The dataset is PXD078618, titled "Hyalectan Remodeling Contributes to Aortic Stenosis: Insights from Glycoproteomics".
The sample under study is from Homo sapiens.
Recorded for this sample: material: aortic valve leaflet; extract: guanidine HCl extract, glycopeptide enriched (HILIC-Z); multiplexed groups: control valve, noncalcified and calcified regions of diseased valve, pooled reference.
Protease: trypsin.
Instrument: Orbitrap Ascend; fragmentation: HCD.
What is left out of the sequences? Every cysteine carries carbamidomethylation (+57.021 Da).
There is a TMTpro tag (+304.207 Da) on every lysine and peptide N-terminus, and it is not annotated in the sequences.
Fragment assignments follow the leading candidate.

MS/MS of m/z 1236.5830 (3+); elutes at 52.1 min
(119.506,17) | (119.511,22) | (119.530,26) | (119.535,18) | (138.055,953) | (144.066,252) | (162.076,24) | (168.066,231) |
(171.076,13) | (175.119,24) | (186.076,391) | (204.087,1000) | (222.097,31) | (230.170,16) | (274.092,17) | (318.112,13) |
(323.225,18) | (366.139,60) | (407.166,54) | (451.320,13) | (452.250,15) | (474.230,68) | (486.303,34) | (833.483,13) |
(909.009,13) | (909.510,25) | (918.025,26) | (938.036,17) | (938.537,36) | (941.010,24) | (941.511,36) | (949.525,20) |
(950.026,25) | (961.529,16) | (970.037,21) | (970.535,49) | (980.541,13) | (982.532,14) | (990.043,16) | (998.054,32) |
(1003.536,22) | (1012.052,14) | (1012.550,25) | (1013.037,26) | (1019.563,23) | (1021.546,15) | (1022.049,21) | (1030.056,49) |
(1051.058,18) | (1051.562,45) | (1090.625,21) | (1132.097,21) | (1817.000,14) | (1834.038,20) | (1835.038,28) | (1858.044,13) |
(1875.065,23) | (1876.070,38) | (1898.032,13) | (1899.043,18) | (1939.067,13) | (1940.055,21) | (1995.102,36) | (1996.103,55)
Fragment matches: 175.119: y1, 486.303: y4, 833.483: y7, 1090.625: y10, 452.250: b1, 138.055: HexNAc fragment oxonium, 144.066: HexNAc fragment oxonium, 168.066: HexNAc-2H2O oxonium, 186.076: HexNAc-H2O oxonium, 204.087: HexNAc oxonium, 366.139: HexHexNAc oxonium, 949.525: Y0++, 1051.058: Y1++, 1898.032: Y0, 950.026: Y0++ iso1, 1899.043: Y0 iso1
Possible peptides: {"M[Oxidation]IENGSLSFLPTLR carrying about 1810 Da of N-glycan of unsettled composition": 0.90}
Precursor neutral mass: 3706.727 Da